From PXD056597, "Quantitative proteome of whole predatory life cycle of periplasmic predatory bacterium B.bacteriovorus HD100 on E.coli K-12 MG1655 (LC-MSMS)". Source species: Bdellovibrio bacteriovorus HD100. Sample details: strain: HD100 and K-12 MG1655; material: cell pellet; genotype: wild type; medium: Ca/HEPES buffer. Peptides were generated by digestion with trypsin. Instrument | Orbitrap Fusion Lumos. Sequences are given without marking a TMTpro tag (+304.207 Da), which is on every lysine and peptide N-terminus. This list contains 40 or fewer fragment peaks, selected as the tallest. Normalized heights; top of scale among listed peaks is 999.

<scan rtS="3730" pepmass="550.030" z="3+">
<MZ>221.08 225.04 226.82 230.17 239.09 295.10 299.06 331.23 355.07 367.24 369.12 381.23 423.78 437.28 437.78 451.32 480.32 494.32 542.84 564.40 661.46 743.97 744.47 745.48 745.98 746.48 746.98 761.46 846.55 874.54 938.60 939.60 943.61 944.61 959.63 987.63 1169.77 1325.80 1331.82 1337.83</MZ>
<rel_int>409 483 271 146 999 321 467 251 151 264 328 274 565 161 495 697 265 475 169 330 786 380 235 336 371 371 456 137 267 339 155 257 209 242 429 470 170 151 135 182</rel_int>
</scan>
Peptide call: RTQAILPLK [firm, 99%]
Chemical formula: C63[13C]14H136N16[15N]4O18; Theoretical neutral mass: 1647.0693 Da; Share of listed intensity explained: 39%; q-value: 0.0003; Protein: DNA gyrase subunit B (gyrB, Q6MRR8); Protein positions: 443-451; Residues the ladder does not order: R1-A4
Assigned peaks: 661.46 is y3, 451.32 is y1, 437.78 is b5(2+), 494.32 is b6(2+), 987.63 is b6, 959.63 is a6, 874.54 is b5, 564.40 is y2, 381.23 is b4(2+), 846.55 is a5, 331.23 is y3(2+), 1169.77 is y8-H2O, 542.84 is b7(2+), 761.46 is b4